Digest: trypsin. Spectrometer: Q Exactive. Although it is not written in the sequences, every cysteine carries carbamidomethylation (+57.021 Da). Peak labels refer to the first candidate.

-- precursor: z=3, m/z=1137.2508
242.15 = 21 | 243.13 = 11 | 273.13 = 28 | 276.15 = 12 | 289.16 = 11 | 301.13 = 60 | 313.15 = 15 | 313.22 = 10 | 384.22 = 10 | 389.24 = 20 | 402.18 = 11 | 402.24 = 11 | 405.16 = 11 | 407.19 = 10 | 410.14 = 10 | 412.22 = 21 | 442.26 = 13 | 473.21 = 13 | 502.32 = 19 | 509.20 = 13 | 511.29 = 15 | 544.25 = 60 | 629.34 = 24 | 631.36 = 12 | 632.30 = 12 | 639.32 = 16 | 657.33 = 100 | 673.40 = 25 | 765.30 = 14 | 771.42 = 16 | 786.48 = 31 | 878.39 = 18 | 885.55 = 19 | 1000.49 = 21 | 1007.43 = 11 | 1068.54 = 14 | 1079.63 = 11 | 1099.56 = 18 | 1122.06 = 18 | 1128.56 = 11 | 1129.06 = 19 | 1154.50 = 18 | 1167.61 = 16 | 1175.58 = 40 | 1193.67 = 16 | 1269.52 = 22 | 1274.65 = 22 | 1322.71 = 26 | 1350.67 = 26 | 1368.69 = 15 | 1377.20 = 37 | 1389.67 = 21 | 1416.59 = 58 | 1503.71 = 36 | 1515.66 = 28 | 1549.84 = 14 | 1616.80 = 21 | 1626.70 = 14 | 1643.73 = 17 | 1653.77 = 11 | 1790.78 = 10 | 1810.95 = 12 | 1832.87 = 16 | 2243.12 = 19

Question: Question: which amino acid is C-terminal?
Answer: Arginine [R].

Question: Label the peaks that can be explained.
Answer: 289.16: y2 +NR, 402.24: y3 +I, 673.40: y6 +SAL, 786.48: y7 +L, 885.55: y8 +V, 1079.63: y10 +GH, 1193.67: y11 +N, 1322.71: y12 +E, 1549.84: y14 +NI, 1810.95: y16 +NF, 2243.12: y20, 1122.06: y20²⁺, 1377.20: y25²⁺, 301.13: b2 +HY, 402.18: b3 +T, 473.21: b4 +A, 544.25: b5 +A, 657.33: b6 +I, 1068.54: b10, 1167.61: b11 +V, 1368.69: y25-NH3²⁺, 639.32: b6-H2O, 273.13: a2, 629.34: a6, 243.13: internal-IE, 313.15: internal-PTN, 407.19: internal-YTAA, 412.22: internal-PTNV, 511.29: internal-PTNVV

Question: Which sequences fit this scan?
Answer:
* HYTAAIPTNVVGPYDNFNIENGHVLSALINR (confident)

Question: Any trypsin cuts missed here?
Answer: None were missed.

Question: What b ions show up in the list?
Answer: b2, b3, b4, b5, b6, b10 and b11.

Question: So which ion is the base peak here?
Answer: The m/z 657.33 peak is b6, meaning the first 6 residues (HYTAAI), charge 1+.